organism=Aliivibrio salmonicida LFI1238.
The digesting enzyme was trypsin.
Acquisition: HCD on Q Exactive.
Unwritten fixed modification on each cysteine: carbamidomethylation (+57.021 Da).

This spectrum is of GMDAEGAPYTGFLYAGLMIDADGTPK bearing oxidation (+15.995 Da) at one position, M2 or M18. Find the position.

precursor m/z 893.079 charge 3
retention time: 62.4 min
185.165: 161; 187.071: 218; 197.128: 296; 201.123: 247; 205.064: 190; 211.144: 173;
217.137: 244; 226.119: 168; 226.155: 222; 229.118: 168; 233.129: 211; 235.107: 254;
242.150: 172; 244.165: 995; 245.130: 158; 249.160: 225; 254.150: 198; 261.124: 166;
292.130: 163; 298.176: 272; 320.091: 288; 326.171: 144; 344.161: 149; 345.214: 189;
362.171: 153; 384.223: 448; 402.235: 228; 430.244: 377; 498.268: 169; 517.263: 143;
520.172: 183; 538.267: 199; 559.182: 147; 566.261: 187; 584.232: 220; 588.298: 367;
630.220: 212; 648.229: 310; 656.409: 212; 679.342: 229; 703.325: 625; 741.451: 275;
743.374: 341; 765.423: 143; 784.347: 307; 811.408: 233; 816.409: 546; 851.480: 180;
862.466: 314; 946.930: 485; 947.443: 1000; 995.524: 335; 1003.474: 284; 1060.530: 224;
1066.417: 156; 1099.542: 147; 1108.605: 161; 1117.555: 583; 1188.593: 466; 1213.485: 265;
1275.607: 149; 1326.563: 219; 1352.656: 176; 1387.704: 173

Ion evidence (y9 at 947.443, y11 at 1117.555 and y12 at 1188.593) fits M2, not M18. The peptide is GM[Oxidation]DAEGAPYTGFLYAGLMIDADGTPK; the site is M2.

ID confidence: very strong
Peak annotations: 187.071: int. DA, 201.123: int. ID-CO, 205.064: b2, 217.137: int. LM-CO, 226.119: int. GAP, 226.155: y2-H2O, 229.118: int. ID, 233.129: int. PY-CO, 235.107: int. YA, 242.150: int. AGL, 244.165: y2, 245.130: int. LM, 261.124: int. PY, 292.130: int. YAG, 320.091: b3, 344.161: int. PYT-H2O, 345.214: y3, 362.171: int. PYT, 384.223: y4-H2O, 402.235: y4, 517.263: y5, 520.172: b5, 559.182: b6-H2O, 566.261: int. PYTGF, 584.232: b7-CH4SO, 588.298: y6, 630.220: b7-H2O, 648.229: b7, 679.342: int. PYTGFL, 703.325: y7, 816.409: y8, 947.443: y9, 1060.530: y10, 1066.417: b11, 1099.542: y11-H2O, 1117.555: y11, 1188.593: y12, 1213.485: b12, 1326.563: b13